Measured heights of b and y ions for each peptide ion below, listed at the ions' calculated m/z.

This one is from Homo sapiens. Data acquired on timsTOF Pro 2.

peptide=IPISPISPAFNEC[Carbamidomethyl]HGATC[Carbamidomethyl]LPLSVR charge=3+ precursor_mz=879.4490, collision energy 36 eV
411.260 | 68.6 = b_4
508.313 | 19.9 = b_5
571.356 | 31.9 = y_5
605.822 | 75.4 = y_11++
621.397 | 49.7 = b_6
684.440 | 54.4 = y_6
750.358 | 70.2 = y_13++
782.385 | 100.0 = b_14++
844.471 | 26.7 = y_7
846.414 | 85.4 = b_16++
945.519 | 66.0 = y_8
964.959 | 52.3 = y_17++
976.953 | 73.8 = b_18++
1008.475 | 64.9 = y_18++
1016.556 | 36.1 = y_9
1065.017 | 40.8 = y_19++
1073.577 | 28.8 = y_10
1113.543 | 43.5 = y_20++
1157.059 | 27.2 = y_21++
1210.636 | 30.9 = y_11
1213.601 | 38.2 = y_22++
1262.128 | 14.7 = y_23++
1370.667 | 17.3 = y_12

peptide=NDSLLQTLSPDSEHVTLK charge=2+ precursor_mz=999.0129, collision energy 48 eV
317.109 | 69.5 = b_3
361.245 | 68.2 = y_3
430.193 | 62.3 = b_4
460.313 | 87.4 = y_4
543.277 | 58.3 = b_5
597.372 | 33.1 = y_5
671.336 | 78.8 = b_6
726.414 | 55.6 = y_6
772.384 | 51.0 = b_7
813.446 | 100.0 = y_7
885.468 | 41.1 = b_8
1025.526 | 50.3 = y_9
1069.552 | 37.7 = b_10
1112.558 | 96.7 = y_10
1225.642 | 26.5 = y_11
1326.690 | 33.1 = y_12
1454.749 | 20.5 = y_13

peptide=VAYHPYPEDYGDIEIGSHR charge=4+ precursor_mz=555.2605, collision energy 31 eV
312.178 | 44.6 = y_2
399.210 | 23.3 = y_3
406.225 | 50.0 = y_7++
456.231 | 26.4 = y_4
471.235 | 23.3 = b_4
492.249 | 57.4 = y_9++
568.288 | 26.4 = b_5
569.315 | 33.3 = y_5
698.358 | 100.0 = y_6
731.351 | 36.4 = b_6
744.342 | 37.2 = y_13++
811.442 | 41.5 = y_7
825.360 | 10.5 = b_14++
828.404 | 32.2 = b_7
926.469 | 41.1 = y_8
957.446 | 12.8 = b_8
983.490 | 29.8 = y_9
1072.473 | 12.8 = b_9
1235.537 | 18.6 = b_10
1261.581 | 15.5 = y_11